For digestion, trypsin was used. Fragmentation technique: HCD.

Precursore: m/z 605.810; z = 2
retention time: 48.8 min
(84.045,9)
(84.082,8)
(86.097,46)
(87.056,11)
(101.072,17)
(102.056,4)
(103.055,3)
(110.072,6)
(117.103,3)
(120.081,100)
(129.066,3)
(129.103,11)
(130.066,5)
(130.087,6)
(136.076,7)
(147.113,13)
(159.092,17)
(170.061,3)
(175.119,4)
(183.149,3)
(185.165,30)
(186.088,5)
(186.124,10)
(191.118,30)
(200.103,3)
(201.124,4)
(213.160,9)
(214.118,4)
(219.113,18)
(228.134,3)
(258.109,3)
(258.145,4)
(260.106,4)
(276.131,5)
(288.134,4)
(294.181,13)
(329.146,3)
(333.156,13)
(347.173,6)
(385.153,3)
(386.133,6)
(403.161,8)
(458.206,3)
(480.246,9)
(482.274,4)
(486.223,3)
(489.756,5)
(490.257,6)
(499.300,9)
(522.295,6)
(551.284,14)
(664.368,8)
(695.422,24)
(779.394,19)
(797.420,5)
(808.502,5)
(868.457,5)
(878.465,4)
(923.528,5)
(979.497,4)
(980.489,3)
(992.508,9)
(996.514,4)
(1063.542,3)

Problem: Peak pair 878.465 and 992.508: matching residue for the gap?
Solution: The spacing comes out at 114.043. That corresponds to asparagine (N), residue mass 114.043.

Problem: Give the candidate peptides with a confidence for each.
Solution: FANVDIAGEFK (99%)

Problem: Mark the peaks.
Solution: 84.045 = imm. E-H2O, 84.082 = imm. K-NH3, 86.097 = imm. L/I, 87.056 = imm. N, 101.072 = internal AG-CO, 102.056 = imm. E, 120.081 = imm. F, 129.066 = internal AG, 129.103 = y1-H2O, 130.087 = y1-NH3, 147.113 = y1, 186.088 = internal AN, 186.124 = internal NV-CO, 191.118 = a2, 214.118 = internal NV, 219.113 = b2, 258.109 = internal AGE, 294.181 = y2, 329.146 = internal NVD, 333.156 = b3, 480.246 = y4, 551.284 = y5, 664.368 = y6, 779.394 = y7, 878.465 = y8, 992.508 = y9, 1063.542 = y10

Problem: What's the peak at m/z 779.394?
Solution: m/z 779.394 is assigned as y7, that is, the last 7 residues (DIAGEFK), charge 1+.

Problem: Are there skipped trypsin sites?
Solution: Zero.

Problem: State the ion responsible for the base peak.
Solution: m/z 120.081 corresponds to imm. F, i.e. the immonium ion of phenylalanine.